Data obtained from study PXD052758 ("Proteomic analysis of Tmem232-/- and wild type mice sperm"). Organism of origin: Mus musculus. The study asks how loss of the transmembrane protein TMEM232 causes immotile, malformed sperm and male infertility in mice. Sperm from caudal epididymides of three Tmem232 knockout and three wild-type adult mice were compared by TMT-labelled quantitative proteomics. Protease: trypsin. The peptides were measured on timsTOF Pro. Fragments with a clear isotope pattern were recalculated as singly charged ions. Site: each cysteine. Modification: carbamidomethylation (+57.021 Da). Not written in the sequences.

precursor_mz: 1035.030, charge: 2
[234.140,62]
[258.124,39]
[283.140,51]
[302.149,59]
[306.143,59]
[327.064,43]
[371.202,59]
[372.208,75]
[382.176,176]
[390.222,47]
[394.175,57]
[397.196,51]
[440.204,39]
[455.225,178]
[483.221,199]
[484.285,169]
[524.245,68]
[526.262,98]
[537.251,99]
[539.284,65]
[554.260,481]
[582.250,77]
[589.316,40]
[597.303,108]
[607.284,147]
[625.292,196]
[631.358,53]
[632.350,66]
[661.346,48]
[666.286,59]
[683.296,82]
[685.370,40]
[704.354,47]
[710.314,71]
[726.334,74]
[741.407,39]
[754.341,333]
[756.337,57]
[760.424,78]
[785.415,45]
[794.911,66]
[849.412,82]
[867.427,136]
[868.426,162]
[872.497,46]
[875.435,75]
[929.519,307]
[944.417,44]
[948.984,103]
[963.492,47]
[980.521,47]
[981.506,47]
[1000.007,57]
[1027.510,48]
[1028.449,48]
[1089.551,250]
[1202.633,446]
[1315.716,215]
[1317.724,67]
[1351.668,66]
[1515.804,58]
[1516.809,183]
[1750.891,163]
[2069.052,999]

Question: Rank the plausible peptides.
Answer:
- ATFYAAEIICGLQFLHSK: near certain, 99%

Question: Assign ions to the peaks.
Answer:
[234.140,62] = ?
[258.124,39] = ?
[283.140,51] = ?
[302.149,59] = b3-H2O
[306.143,59] = int. YAA
[327.064,43] = ?
[371.202,59] = y3
[372.208,75] = ?
[382.176,176] = int. FYA
[390.222,47] = ?
[394.175,57] = ?
[397.196,51] = ?
[440.204,39] = ?
[455.225,178] = a4
[483.221,199] = b4
[484.285,169] = y4
[524.245,68] = ?
[526.262,98] = a5
[537.251,99] = ?
[539.284,65] = ?
[554.260,481] = b5
[582.250,77] = ?
[589.316,40] = ?
[597.303,108] = a6
[607.284,147] = b6-H2O
[625.292,196] = b6
[631.358,53] = y5
[632.350,66] = ?
[661.346,48] = ?
[666.286,59] = ?
[683.296,82] = ?
[685.370,40] = ?
[704.354,47] = ?
[710.314,71] = ?
[726.334,74] = ?
[741.407,39] = y6-H2O
[754.341,333] = b7
[756.337,57] = ?
[760.424,78] = ?
[785.415,45] = y14-NH3 2+
[794.911,66] = ?
[849.412,82] = b8-H2O
[867.427,136] = b8
[868.426,162] = ?
[872.497,46] = y7
[875.435,75] = ?
[929.519,307] = y8
[944.417,44] = ?
[948.984,103] = y16 2+
[963.492,47] = ?
[980.521,47] = b9
[981.506,47] = ?
[1000.007,57] = ?
[1027.510,48] = ?
[1028.449,48] = ?
[1089.551,250] = y9
[1202.633,446] = y10
[1315.716,215] = y11
[1317.724,67] = ?
[1351.668,66] = ?
[1515.804,58] = y13
[1516.809,183] = ?
[1750.891,163] = ?
[2069.052,999] = parent